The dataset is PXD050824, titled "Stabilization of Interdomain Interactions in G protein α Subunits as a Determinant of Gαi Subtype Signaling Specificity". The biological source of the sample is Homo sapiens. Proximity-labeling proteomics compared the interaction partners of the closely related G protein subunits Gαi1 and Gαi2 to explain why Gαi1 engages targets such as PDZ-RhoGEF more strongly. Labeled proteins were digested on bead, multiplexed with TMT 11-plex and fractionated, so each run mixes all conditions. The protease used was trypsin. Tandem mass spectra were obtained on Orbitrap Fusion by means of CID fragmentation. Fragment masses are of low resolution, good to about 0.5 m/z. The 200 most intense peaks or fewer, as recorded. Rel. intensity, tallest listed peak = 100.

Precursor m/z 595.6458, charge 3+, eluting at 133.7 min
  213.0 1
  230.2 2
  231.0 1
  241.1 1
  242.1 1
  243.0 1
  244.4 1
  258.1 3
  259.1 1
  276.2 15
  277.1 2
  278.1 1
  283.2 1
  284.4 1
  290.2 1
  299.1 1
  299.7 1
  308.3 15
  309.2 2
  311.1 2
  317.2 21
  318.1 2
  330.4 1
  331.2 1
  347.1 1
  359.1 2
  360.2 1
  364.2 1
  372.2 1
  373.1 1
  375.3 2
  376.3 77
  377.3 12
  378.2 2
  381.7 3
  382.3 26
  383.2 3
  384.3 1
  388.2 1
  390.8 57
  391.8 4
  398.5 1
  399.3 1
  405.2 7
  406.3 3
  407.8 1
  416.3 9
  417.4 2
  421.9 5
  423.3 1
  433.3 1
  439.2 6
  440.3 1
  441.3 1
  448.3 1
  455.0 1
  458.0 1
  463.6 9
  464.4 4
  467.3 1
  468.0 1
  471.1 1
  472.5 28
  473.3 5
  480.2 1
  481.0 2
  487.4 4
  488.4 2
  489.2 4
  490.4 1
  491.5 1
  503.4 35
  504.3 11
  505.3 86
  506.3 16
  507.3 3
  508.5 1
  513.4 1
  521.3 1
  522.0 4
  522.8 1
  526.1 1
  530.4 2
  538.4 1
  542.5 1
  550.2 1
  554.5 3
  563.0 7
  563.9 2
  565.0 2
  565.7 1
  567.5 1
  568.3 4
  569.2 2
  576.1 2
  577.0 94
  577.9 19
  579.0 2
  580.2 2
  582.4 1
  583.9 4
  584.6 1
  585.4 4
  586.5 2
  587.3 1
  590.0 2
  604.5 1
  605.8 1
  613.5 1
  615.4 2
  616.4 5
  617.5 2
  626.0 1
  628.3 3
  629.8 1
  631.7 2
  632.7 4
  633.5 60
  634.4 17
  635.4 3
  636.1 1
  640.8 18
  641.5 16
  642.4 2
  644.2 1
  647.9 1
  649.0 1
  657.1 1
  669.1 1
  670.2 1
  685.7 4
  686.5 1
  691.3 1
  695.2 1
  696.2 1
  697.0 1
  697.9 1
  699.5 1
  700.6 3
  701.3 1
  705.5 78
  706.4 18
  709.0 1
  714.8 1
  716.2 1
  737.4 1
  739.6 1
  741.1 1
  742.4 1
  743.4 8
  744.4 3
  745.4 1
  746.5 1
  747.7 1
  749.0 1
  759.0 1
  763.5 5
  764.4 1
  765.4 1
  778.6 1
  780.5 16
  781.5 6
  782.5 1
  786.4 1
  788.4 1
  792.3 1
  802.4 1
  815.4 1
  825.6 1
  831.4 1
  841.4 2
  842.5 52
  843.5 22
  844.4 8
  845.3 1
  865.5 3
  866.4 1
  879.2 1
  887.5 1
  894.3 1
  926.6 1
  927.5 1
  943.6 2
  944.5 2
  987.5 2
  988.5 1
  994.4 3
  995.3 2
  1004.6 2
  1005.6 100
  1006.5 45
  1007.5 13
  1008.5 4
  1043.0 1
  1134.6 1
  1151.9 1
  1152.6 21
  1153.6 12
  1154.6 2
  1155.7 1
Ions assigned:
y1+	376.3
y1+ M+1	377.3
b6++	382.3
y4++	390.8
y2-H2O+	487.4
b8++	503.4
y2+	505.3
y2+ M+1	506.3
b9++	577.0
y3-NH3+	616.4
y3-NH3+ M+1	617.5
y3+	633.5
y3+ M+1	634.4
b10++	640.8
b11++	705.5
y4+	780.5
y4+ M+1	781.5
y6-H2O+	1004.6
b8+	1005.6
b8+ M+1	1006.5
b9+	1152.6
Putative IDs:
1) LQSRFMELM(ox)QEK(tmt)	0.99
Mods: oxidation on M9 and a TMT 6/10/11-plex tag on K12
Chemical formula: C74[13C]4H130N19[15N]O23S2
Theoretical neutral mass: 1783.9164 Da
Precursor mass error: -0.4 ppm
Matched intensity: 59%
Backbone bonds with an ion: 5 of 11
Source protein: Golgin subfamily A member 2 (GOLGA2, Q08379)
Taxon: Homo sapiens
Order not shown by the fragments: L1-M6, E7-L8